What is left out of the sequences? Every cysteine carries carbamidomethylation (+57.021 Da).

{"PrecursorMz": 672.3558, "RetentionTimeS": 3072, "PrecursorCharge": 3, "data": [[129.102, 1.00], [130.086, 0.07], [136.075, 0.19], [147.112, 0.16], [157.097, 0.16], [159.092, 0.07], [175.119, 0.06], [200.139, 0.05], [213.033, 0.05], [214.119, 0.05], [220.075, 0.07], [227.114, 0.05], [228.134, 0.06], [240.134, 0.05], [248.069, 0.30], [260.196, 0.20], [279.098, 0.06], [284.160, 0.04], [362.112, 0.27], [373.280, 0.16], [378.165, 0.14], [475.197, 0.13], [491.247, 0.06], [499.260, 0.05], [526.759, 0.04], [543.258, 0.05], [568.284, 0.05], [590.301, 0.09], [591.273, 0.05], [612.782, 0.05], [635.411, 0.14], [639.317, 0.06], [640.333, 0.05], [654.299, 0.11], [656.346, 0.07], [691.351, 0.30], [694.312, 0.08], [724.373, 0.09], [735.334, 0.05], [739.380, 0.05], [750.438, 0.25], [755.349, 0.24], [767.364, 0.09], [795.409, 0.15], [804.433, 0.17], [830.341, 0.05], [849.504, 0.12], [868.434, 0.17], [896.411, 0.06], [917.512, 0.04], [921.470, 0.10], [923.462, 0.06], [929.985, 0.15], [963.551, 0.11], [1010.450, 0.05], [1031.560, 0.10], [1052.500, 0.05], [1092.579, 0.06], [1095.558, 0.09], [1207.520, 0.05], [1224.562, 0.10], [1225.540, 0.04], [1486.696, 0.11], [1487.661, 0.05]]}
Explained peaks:
mz,ion
147.112,y1
260.196,y2
373.280,y3
635.411,y5
750.438,y6
849.504,y7
963.551,y8
929.985,y16²⁺
157.097,b2
214.119,b3
499.260,b5
724.373,b7
795.409,b8
923.462,b9
1052.500,b10
526.759,b10²⁺
130.086,y1-NH3
921.470,y16-NH3²⁺
129.102,a2
279.098,internal-DY
378.165,internal-VDY
491.247,internal-DYVI
136.075,imm Y
Sequences that fit:
* GVGERPQAQENVDYVILK | firm, 99%
Formula: C88H143N25O29
Calculated mass: 2014.0484 Da
Precursor mass error: -1.4 ppm
Share of listed intensity explained: 49%
From protein: B-cell receptor CD22 (CD22, P20273)
Residues: 829-846
Organism: Homo sapiens
Observed mass: 2014.046 Da
Order not shown by the fragments: G1-V2, E4-R5, P6-Q7, Y14-V15

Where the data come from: Sampled organism(s): Homo sapiens. Sample conditions: clinical group: histologically normal; time: adult; material: B cells; extract: basic reversed-phase peptide fractionation; method: basic reversed-phase fractionation, LTQ Orbitrap Elite; fraction: 03. The experiment used HCD for fragmentation.